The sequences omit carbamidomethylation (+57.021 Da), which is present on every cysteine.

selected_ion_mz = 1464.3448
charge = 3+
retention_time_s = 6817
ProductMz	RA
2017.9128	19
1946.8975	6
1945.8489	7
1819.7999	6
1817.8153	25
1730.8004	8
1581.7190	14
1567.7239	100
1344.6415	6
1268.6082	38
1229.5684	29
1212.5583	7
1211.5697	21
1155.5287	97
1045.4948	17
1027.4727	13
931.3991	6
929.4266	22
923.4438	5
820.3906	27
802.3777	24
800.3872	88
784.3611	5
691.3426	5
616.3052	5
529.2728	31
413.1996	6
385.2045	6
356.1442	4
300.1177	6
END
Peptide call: EFQTGKEPQPSPPAQETGYSTLAQ[+0.9840]SYPSDLPEEPSSPQER 0.40; else EFQTGKEPQPSPPAQETGYSTLAQSYPSDLPEEPSSPQER selected as M+1 0.25; else EFQTGKEPQPSPPAQ[+0.9840]ETGYSTLAQSYPSDLPEEPSSPQER 0.15
Precursor neutral mass: 4390.013 Da
Fragment assignments under the best match:
m/z 1567.7239: y14
m/z 1155.5287: y10
m/z 800.3872: y7
m/z 1268.6082: y11
m/z 529.2728: y4
m/z 1229.5684: b11
m/z 820.3906: b7
m/z 1817.8153: y16
m/z 802.3777: b7-H2O
m/z 929.4266: y8
m/z 1211.5697: b11-H2O
m/z 2017.9128: y18
m/z 1045.4948: b9
m/z 1581.7190: y29²⁺
m/z 1027.4727: b9-H2O
m/z 1730.8004: y15
m/z 1212.5583: b11-NH3
m/z 300.1177: internal PSD
m/z 413.1996: internal PSDL
m/z 616.3052: y5
m/z 691.3426: b6
m/z 784.3611: y14²⁺
m/z 356.1442: internal PEE

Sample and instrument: Organisms in this study: Macaca mulatta and Rattus norvegicus. The sample: material: dorsolateral prefrontal cortex; time: 25.3 years of age; age group: aged; extract: heat-stable fraction, total lysate (unenriched). Cleaved with trypsin. Instrument of acquisition: Q Exactive.